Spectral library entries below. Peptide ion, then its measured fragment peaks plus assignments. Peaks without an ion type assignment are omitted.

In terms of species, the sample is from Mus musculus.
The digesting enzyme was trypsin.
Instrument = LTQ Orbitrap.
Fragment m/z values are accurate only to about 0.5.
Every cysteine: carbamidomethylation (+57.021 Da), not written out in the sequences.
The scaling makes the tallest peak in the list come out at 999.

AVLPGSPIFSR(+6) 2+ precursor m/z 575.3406
433.76, 999 (y8(2+))
866.49, 879 (y8)
490.33, 618 (y9(2+))
284.19, 84 (b3)
769.32, 34 (y7)
979.69, 28 (y9)
170.98, 26 (b2)
712.53, 23 (y6)
525.36, 21 (b6)
Confidence: very strong, 99%

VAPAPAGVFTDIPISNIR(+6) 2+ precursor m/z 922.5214
837.55, 999 (y16(2+))
705.53, 289 (y6)
753.40, 265 (y14(2+))
1181.66, 184 (y10)
1505.87, 161 (y14)
1034.75, 99 (y9)
1139.65, 98 (b12)
818.59, 96 (y7)
1182.84, 89 (y10 13C)
663.42, 72 (b8)
1507.07, 67 (y14 13C)
1337.88, 55 (y12)
706.58, 53 (y6 13C)
1140.62, 52 (b12 13C)
810.54, 42 (b9)
933.65, 38 (y8)
1280.69, 33 (y11)
495.51, 33 (y4)
1026.61, 33 (b11)
911.53, 24 (b10)
828.50, 24 (y16-18(2+))
664.52, 22 (b8 13C)
913.53, 20 (precursor-18(2+))
872.93, 20 (y17(2+))
819.67, 18 (y7 13C)
1338.92, 17 (y12 13C)
1035.84, 16 (y9 13C)
934.82, 14 (y8 13C)
1027.68, 12 (b11 13C)
Confidence: very strong, 99%

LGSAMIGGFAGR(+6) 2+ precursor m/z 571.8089
562.89, 999 (precursor-18(2+))
683.31, 612 (y7)
814.48, 286 (y8)
553.24, 279 (y6-17)
513.39, 267 (y5)
555.24, 254 (b6-18)
442.11, 209 (b5-18)
460.14, 204 (b5)
612.30, 115 (b7-18)
834.27, 92 (b9)
456.29, 85 (y4)
309.19, 73 (y3)
905.51, 66 (b10)
885.38, 61 (y9)
669.30, 54 (b8-18)
240.17, 52 (b3-18)
816.39, 40 (b9-18)
181.23, 39 (y1)
962.39, 38 (b11)
432.26, 34 (a5)
311.17, 31 (b4-18)
329.20, 28 (b4)
815.51, 25 (y8 13C)
Confidence: very strong, 99%

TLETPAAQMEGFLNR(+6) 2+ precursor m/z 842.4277
1239.70, 999 (y11)
833.39, 627 (precursor-18(2+))
620.41, 422 (y11(2+))
612.49, 275 (y5)
1071.71, 193 (y9)
408.33, 185 (y3)
670.97, 185 (y12(2+))
1000.59, 184 (y8)
1072.59, 158 (b10)
812.39, 157 (b8)
872.61, 146 (y7)
1340.73, 133 (y12)
735.30, 130 (y13(2+))
1469.90, 99 (y13)
536.38, 94 (y9(2+))
1129.58, 83 (b11)
555.44, 70 (y4)
794.46, 66 (b8-18)
684.35, 56 (b7)
792.02, 55 (y14(2+))
500.90, 53 (y8(2+))
1240.77, 51 (y11 13C)
1258.70, 50 (b12-18)
1222.76, 49 (y11-17)
Confidence: very strong, 99%